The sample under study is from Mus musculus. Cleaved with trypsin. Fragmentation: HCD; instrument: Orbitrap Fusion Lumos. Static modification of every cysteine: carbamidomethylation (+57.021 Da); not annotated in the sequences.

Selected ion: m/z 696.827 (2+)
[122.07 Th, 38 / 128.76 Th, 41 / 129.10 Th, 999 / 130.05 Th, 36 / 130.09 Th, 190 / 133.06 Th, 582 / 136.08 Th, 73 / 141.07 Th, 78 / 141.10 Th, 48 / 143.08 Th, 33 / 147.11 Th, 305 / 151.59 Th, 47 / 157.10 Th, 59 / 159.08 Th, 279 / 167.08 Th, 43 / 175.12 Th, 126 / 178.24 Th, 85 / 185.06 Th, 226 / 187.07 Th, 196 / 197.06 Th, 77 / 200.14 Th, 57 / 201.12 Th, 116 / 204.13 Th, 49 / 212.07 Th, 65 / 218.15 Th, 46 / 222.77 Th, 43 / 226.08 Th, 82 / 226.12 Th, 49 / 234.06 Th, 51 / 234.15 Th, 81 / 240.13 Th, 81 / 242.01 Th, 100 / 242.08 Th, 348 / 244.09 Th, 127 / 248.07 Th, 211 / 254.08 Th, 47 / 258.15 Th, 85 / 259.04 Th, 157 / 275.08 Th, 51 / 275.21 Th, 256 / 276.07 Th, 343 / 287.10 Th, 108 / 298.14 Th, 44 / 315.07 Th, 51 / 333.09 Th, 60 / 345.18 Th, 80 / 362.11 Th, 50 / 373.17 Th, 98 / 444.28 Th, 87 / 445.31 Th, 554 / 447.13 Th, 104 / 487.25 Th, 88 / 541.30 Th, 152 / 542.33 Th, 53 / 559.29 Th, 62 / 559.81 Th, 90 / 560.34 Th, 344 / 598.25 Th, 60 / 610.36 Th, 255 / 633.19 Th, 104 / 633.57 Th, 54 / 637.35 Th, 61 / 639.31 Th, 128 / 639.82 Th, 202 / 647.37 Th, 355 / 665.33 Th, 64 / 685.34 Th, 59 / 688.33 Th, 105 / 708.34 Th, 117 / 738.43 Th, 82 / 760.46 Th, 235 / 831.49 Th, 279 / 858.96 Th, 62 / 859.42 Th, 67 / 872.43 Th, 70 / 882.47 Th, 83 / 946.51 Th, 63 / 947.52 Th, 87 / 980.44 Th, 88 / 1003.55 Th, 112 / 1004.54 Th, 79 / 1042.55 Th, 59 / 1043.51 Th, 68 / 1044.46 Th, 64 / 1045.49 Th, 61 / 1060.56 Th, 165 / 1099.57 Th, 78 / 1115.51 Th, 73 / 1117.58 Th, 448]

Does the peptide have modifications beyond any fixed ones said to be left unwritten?
Yes. What should be reported: deamidation on N10.

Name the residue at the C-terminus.
That is lysine (K).

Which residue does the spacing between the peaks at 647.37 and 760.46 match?
The two peaks differ by 113.09; this matches leucine or isoleucine (L/I), residue mass 113.08.

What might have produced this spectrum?
DCGGGDALSN(deam)GIKK
Estimated confidence: 99%

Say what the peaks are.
{"129.10": "y1-H2O", "130.09": "y1-NH3", "147.11": "y1", "244.09": "internal-GDA", "248.07": "a2", "275.08": "internal-CGG", "275.21": "y2", "276.07": "b2", "287.10": "internal-GGGD", "315.07": "b3-H2O", "333.09": "b3", "373.17": "internal-LSN(deam)G", "445.31": "y4", "447.13": "b5", "559.29": "y12^2", "560.34": "y5", "633.19": "b7", "639.31": "y13^2", "647.37": "y6", "760.46": "y7", "831.49": "y8", "1003.55": "y10", "1042.55": "y11-H2O", "1060.56": "y11", "1099.57": "y12-H2O", "1117.58": "y12"}

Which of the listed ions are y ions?
y1, y2, y4, y5, y6, y7, y8, y10, y11, y12 and y13.

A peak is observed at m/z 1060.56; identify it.
The ion y11 accounts for m/z 1060.56: the last 11 residues (GGDALSNGIKK), charge 1+.